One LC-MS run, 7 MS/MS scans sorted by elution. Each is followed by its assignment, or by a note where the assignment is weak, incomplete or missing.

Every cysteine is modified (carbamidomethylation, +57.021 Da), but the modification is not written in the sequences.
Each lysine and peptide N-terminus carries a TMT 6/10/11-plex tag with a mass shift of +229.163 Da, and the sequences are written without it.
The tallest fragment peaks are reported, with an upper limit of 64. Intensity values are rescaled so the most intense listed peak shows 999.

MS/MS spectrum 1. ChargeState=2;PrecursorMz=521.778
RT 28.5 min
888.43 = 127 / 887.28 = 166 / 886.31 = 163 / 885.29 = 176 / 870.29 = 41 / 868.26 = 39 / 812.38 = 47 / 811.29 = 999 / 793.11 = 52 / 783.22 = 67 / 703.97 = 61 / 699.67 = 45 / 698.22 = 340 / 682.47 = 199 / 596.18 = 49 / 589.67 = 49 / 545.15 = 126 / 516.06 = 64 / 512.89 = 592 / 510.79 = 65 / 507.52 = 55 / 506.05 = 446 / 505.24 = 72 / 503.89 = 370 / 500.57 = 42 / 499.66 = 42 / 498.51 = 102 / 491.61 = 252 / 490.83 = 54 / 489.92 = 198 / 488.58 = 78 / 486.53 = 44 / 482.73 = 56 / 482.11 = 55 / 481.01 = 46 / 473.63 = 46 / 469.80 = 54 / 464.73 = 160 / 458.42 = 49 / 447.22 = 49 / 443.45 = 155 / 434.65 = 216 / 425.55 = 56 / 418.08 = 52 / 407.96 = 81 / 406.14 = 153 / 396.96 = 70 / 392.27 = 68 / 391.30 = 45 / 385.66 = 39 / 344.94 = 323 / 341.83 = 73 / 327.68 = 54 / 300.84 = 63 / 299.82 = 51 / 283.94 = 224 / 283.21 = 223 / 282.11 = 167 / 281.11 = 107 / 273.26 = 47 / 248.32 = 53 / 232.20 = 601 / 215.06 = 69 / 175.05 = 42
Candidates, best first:
#1 DLSHEGR	50%
Peaks accounted for:
888.43 = 127 = ? / 887.28 = 166 = ? / 886.31 = 163 = ? / 885.29 = 176 = ? / 870.29 = 41 = ? / 868.26 = 39 = b6 / 812.38 = 47 = b5 M+1 / 811.29 = 999 = b5 / 793.11 = 52 = ? / 783.22 = 67 = ? / 703.97 = 61 = ? / 699.67 = 45 = ? / 698.22 = 340 = y6 / 682.47 = 199 = b4 / 596.18 = 49 = ? / 589.67 = 49 = ? / 545.15 = 126 = b3 / 516.06 = 64 = ? / 512.89 = 592 = parent-H2O++ / 510.79 = 65 = ? / 507.52 = 55 = ? / 506.05 = 446 = ? / 505.24 = 72 = ? / 503.89 = 370 = ? / 500.57 = 42 = ? / 499.66 = 42 = ? / 498.51 = 102 = ? / 491.61 = 252 = ? / 490.83 = 54 = ? / 489.92 = 198 = ? / 488.58 = 78 = ? / 486.53 = 44 = ? / 482.73 = 56 = ? / 482.11 = 55 = ? / 481.01 = 46 = y4-NH3 / 473.63 = 46 = ? / 469.80 = 54 = ? / 464.73 = 160 = ? / 458.42 = 49 = ? / 447.22 = 49 = ? / 443.45 = 155 = ? / 434.65 = 216 = b6++ / 425.55 = 56 = ? / 418.08 = 52 = ? / 407.96 = 81 = ? / 406.14 = 153 = b5++ / 396.96 = 70 = ? / 392.27 = 68 = ? / 391.30 = 45 = ? / 385.66 = 39 = ? / 344.94 = 323 = b1 / 341.83 = 73 = ? / 327.68 = 54 = ? / 300.84 = 63 = ? / 299.82 = 51 = ? / 283.94 = 224 = ? / 283.21 = 223 = ? / 282.11 = 167 = ? / 281.11 = 107 = ? / 273.26 = 47 = ? / 248.32 = 53 = ? / 232.20 = 601 = y2 / 215.06 = 69 = y2-NH3 / 175.05 = 42 = y1

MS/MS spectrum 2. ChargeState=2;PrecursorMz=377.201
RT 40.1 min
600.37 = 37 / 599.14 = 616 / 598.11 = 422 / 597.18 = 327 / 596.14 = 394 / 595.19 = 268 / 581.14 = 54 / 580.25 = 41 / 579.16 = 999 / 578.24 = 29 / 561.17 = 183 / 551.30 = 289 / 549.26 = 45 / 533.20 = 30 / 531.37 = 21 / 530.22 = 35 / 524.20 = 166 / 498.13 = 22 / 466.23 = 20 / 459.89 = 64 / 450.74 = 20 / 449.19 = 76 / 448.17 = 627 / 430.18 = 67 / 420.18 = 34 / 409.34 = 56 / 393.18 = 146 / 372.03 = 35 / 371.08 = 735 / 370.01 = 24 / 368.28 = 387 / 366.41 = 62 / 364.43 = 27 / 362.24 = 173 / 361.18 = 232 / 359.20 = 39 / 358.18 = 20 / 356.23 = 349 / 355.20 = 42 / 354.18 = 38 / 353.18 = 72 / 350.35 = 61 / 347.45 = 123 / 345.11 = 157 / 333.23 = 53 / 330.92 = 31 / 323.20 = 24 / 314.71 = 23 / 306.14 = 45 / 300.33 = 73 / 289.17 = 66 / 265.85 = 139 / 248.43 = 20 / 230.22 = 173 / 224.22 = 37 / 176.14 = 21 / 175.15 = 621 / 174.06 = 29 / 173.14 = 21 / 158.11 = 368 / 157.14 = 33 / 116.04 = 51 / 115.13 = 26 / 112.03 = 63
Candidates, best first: unidentified

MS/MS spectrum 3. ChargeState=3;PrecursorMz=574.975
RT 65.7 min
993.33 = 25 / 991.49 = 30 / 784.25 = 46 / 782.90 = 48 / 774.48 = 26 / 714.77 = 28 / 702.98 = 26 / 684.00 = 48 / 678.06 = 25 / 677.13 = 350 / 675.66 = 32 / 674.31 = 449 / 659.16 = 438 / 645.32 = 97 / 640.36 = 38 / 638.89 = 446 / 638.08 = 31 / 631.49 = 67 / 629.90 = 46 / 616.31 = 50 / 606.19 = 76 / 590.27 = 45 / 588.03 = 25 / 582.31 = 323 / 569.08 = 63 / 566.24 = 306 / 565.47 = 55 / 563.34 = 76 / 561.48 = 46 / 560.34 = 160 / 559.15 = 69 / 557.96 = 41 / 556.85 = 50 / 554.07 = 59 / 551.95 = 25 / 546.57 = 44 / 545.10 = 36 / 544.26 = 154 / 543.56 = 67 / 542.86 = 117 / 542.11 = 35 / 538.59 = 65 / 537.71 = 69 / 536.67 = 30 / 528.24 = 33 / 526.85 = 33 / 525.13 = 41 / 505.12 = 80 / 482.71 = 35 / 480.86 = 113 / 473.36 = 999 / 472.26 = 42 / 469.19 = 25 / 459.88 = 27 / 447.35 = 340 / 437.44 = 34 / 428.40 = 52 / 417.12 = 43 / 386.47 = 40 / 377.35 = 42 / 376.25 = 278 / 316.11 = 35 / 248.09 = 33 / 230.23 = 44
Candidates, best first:
#1 DAEASCTQALAK	95%
Calculated monoisotopic mass: 1721.9024 Da
Bonds covered: 5 of 11
From protein: ENTH domain-containing protein (PAPYR_2659, A0ABQ8UNU1)
Residues: 339-350
Stretches of unproven order: D1-A4, S5-Q8
Peaks accounted for:
993.33 = 25 = ? / 991.49 = 30 = ? / 784.25 = 46 = ? / 782.90 = 48 = ? / 774.48 = 26 = ? / 714.77 = 28 = ? / 702.98 = 26 = ? / 684.00 = 48 = ? / 678.06 = 25 = ? / 677.13 = 350 = ? / 675.66 = 32 = ? / 674.31 = 449 = b11++ / 659.16 = 438 = ? / 645.32 = 97 = y10-H2O++ / 640.36 = 38 = ? / 638.89 = 446 = b10++ / 638.08 = 31 = ? / 631.49 = 67 = y4 / 629.90 = 46 = ? / 616.31 = 50 = b4 / 606.19 = 76 = ? / 590.27 = 45 = ? / 588.03 = 25 = ? / 582.31 = 323 = b9++ / 569.08 = 63 = ? / 566.24 = 306 = ? / 565.47 = 55 = ? / 563.34 = 76 = ? / 561.48 = 46 = y3 M+1 / 560.34 = 160 = y3 / 559.15 = 69 = ? / 557.96 = 41 = ? / 556.85 = 50 = ? / 554.07 = 59 = ? / 551.95 = 25 = ? / 546.57 = 44 = ? / 545.10 = 36 = ? / 544.26 = 154 = ? / 543.56 = 67 = ? / 542.86 = 117 = ? / 542.11 = 35 = ? / 538.59 = 65 = ? / 537.71 = 69 = ? / 536.67 = 30 = ? / 528.24 = 33 = ? / 526.85 = 33 = ? / 525.13 = 41 = ? / 505.12 = 80 = ? / 482.71 = 35 = ? / 480.86 = 113 = ? / 473.36 = 999 = ? / 472.26 = 42 = ? / 469.19 = 25 = ? / 459.88 = 27 = ? / 447.35 = 340 = y2 / 437.44 = 34 = ? / 428.40 = 52 = ? / 417.12 = 43 = ? / 386.47 = 40 = ? / 377.35 = 42 = y1 M+1 / 376.25 = 278 = y1 / 316.11 = 35 = ? / 248.09 = 33 = ? / 230.23 = 44 = ?

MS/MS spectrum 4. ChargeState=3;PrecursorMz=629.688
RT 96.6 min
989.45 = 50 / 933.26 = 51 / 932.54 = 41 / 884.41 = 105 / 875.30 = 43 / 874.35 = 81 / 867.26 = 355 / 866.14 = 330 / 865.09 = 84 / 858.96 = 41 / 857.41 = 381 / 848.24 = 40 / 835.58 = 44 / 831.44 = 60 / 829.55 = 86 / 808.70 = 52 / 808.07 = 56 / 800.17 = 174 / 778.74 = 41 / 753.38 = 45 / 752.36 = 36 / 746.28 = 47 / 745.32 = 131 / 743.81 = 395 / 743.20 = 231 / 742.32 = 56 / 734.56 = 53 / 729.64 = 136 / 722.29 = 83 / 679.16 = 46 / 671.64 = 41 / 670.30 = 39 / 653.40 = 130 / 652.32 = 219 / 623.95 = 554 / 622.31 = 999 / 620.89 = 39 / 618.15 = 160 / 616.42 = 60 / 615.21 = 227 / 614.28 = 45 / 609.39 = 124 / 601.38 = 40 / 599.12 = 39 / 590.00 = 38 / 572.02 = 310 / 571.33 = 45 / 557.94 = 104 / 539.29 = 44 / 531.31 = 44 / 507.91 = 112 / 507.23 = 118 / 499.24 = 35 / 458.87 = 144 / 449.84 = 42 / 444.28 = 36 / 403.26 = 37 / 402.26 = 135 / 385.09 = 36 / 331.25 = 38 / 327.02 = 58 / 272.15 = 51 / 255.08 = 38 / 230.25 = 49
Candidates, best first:
#1 TLGQLRDEITEINR	98%
Calculated monoisotopic mass: 1886.0424 Da
Bonds covered: 10 of 13
From protein: Pre-mRNA-splicing factor SPF27 (PAPYR_6316, A0ABQ8UFJ7)
Residues: 177-190
Stretches of unproven order: G3-L5, I9-T10
Peaks accounted for:
989.45 = 50 = y8 / 933.26 = 51 = ? / 932.54 = 41 = ? / 884.41 = 105 = ? / 875.30 = 43 = y7 M+1 / 874.35 = 81 = y7 / 867.26 = 355 = ? / 866.14 = 330 = ? / 865.09 = 84 = ? / 858.96 = 41 = ? / 857.41 = 381 = b13++ / 848.24 = 40 = ? / 835.58 = 44 = ? / 831.44 = 60 = ? / 829.55 = 86 = ? / 808.70 = 52 = ? / 808.07 = 56 = ? / 800.17 = 174 = b12++ / 778.74 = 41 = ? / 753.38 = 45 = ? / 752.36 = 36 = ? / 746.28 = 47 = y6 M+1 / 745.32 = 131 = y6 / 743.81 = 395 = b11++ / 743.20 = 231 = ? / 742.32 = 56 = b5 / 734.56 = 53 = ? / 729.64 = 136 = ? / 722.29 = 83 = y12++ / 679.16 = 46 = ? / 671.64 = 41 = ? / 670.30 = 39 = ? / 653.40 = 130 = ? / 652.32 = 219 = ? / 623.95 = 554 = parent-H2O+++ / 622.31 = 999 = ? / 620.89 = 39 = ? / 618.15 = 160 = ? / 616.42 = 60 = ? / 615.21 = 227 = y5-NH3 / 614.28 = 45 = y5-H2O / 609.39 = 124 = ? / 601.38 = 40 = ? / 599.12 = 39 = ? / 590.00 = 38 = ? / 572.02 = 310 = b8++ / 571.33 = 45 = ? / 557.94 = 104 = ? / 539.29 = 44 = ? / 531.31 = 44 = y4 / 507.91 = 112 = ? / 507.23 = 118 = b7++ / 499.24 = 35 = ? / 458.87 = 144 = ? / 449.84 = 42 = ? / 444.28 = 36 = b2 / 403.26 = 37 = y3 M+1 / 402.26 = 135 = y3 / 385.09 = 36 = ? / 331.25 = 38 = b1 / 327.02 = 58 = ? / 272.15 = 51 = y2-NH3 / 255.08 = 38 = ? / 230.25 = 49 = ?

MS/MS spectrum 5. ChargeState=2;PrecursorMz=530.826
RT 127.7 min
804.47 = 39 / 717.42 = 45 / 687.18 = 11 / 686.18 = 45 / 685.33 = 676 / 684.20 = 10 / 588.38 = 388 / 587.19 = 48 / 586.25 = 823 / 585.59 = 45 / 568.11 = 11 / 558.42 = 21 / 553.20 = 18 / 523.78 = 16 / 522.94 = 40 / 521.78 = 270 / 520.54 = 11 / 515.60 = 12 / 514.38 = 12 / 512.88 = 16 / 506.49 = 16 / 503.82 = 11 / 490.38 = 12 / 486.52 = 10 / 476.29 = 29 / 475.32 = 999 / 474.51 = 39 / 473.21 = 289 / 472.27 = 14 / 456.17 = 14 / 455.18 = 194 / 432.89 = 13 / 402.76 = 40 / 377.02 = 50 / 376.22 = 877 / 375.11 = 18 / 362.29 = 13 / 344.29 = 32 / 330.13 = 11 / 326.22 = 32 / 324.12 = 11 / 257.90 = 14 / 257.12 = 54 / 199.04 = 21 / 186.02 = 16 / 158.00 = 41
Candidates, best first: no peptide assigned

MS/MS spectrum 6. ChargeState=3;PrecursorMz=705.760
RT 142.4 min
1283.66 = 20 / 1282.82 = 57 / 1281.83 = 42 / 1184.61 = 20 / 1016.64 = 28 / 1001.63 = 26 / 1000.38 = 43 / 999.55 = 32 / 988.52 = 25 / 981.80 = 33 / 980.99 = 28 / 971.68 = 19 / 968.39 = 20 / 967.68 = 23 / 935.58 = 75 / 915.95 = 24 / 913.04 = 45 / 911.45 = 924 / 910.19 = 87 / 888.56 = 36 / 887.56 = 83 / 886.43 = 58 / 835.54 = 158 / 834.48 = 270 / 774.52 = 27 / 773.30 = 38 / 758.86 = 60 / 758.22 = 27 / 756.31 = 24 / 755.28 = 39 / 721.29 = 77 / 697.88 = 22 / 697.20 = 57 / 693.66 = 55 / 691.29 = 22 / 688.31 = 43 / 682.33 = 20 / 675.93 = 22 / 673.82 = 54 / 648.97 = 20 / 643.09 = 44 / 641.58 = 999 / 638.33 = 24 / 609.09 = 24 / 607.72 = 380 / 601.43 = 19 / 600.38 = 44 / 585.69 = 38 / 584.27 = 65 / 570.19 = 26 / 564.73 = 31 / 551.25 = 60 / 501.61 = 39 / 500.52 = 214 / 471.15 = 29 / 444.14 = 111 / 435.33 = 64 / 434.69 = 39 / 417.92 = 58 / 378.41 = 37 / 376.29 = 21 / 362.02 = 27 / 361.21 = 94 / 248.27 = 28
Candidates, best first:
#1 LGALHLPPVFQLPLSQR	85%
Calculated monoisotopic mass: 2114.2567 Da
Bonds covered: 6 of 16
From protein: Phosphatidylinositol 3-kinase 1 (PAPYR_272, A0ABQ8UWS0)
Residues: 1591-1607
Stretches of unproven order: L1-A3, L4-H5, P8-V9, F10-L12, P13-R17
Peaks accounted for:
1283.66 = 20 = ? / 1282.82 = 57 = ? / 1281.83 = 42 = y11 / 1184.61 = 20 = y10 / 1016.64 = 28 = ? / 1001.63 = 26 = ? / 1000.38 = 43 = ? / 999.55 = 32 = ? / 988.52 = 25 = y8 / 981.80 = 33 = ? / 980.99 = 28 = ? / 971.68 = 19 = ? / 968.39 = 20 = ? / 967.68 = 23 = ? / 935.58 = 75 = ? / 915.95 = 24 = ? / 913.04 = 45 = ? / 911.45 = 924 = ? / 910.19 = 87 = ? / 888.56 = 36 = ? / 887.56 = 83 = ? / 886.43 = 58 = ? / 835.54 = 158 = b6 M+1 / 834.48 = 270 = b6 / 774.52 = 27 = ? / 773.30 = 38 = ? / 758.86 = 60 = ? / 758.22 = 27 = ? / 756.31 = 24 = ? / 755.28 = 39 = ? / 721.29 = 77 = b5 / 697.88 = 22 = y12++ / 697.20 = 57 = ? / 693.66 = 55 = ? / 691.29 = 22 = ? / 688.31 = 43 = ? / 682.33 = 20 = ? / 675.93 = 22 = ? / 673.82 = 54 = ? / 648.97 = 20 = ? / 643.09 = 44 = ? / 641.58 = 999 = y11++ / 638.33 = 24 = ? / 609.09 = 24 = ? / 607.72 = 380 = ? / 601.43 = 19 = y5 M+1 / 600.38 = 44 = y5 / 585.69 = 38 = ? / 584.27 = 65 = ? / 570.19 = 26 = ? / 564.73 = 31 = ? / 551.25 = 60 = ? / 501.61 = 39 = ? / 500.52 = 214 = ? / 471.15 = 29 = b3 / 444.14 = 111 = ? / 435.33 = 64 = ? / 434.69 = 39 = ? / 417.92 = 58 = ? / 378.41 = 37 = ? / 376.29 = 21 = ? / 362.02 = 27 = ? / 361.21 = 94 = b5++ / 248.27 = 28 = ?

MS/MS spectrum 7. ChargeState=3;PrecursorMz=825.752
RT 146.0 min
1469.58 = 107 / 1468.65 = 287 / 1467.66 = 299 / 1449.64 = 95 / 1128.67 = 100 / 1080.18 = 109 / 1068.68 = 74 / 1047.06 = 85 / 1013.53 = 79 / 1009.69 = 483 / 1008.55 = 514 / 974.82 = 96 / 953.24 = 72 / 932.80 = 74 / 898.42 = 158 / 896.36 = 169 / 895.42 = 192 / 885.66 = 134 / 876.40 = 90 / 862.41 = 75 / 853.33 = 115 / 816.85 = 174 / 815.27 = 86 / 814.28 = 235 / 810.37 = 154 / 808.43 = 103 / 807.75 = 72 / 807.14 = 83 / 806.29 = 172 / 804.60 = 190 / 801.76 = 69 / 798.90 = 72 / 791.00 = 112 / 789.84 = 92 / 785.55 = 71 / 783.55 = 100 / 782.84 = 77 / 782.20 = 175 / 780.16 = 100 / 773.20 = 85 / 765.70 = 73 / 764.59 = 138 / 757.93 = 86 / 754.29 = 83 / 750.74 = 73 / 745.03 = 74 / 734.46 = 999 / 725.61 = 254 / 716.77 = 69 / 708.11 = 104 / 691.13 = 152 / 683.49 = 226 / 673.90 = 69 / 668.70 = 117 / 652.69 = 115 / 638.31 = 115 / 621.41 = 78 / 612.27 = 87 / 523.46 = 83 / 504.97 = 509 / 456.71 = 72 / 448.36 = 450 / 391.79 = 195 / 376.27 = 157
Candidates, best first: unknown

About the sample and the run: The sample comes from Paratrimastix pyriformis. Sample conditions: material: cells; tmt channels: differential centrifugation subcellular fractions (LOPIT). The digest was prepared with trypsin. Acquisition: CID on Orbitrap Fusion. Fragment tolerance: 0.5 m/z.